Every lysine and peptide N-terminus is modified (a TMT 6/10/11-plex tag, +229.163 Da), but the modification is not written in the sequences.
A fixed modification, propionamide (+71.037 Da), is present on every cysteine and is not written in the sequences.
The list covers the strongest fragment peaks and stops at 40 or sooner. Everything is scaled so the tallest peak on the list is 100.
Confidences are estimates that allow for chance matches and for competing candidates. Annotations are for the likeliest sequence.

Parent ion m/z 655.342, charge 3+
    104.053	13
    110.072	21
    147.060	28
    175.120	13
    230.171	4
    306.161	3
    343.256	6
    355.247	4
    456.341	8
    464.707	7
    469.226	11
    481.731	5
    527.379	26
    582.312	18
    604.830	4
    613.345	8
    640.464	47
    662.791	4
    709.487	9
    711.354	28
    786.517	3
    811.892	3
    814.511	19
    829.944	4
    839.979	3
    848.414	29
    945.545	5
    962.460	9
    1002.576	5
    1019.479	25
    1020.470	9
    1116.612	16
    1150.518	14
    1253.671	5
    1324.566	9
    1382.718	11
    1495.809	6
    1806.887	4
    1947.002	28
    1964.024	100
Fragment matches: y1+ (175.120) | y2+ (306.161) | y3+ (469.226) | y4+ (582.312) | y5+ (711.354) | y6+ (848.414) | y7+ (962.460) | y7++ (481.731) | y8+ (1019.479) | y9+ (1150.518) | y10+ (1324.566) | y10++ (662.791) | b1+ (343.256) | b2+ (456.341) | b3+ (527.379) | b4+ (640.464) | b5+ (814.511) | b6+ (945.545) | b7+ (1002.576) | b8+ (1116.612) | b9+ (1253.671) | b10+ (1382.718) | b11+ (1495.809) | b12++ (829.944) | a5+ (786.517) | precursor+ (1964.024) | immonium M (104.053) | immonium H (110.072) | whole tag (230.171)
Possible peptides:
1. ILALCMGNHELYMR (high)
Modified residues: only the fixed ones
Molecular formula: C83[13C]4H143N22[15N]O22S3
Matched intensity: 81%
Bond coverage: 13 of 13
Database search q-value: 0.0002
Neutral mass: 1963.004 Da
Stretches of unproven order: none

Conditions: Organism of origin: Mus musculus. Sample details: material: brain myelin; mixed conditions: wild type and FA2H knockout at 6, 13 and 17 months. Proteolysis: trypsin. Recorded on LTQ Orbitrap Velos. Fragment m/z values are singly charged equivalents where a charge could be assigned, and as recorded otherwise.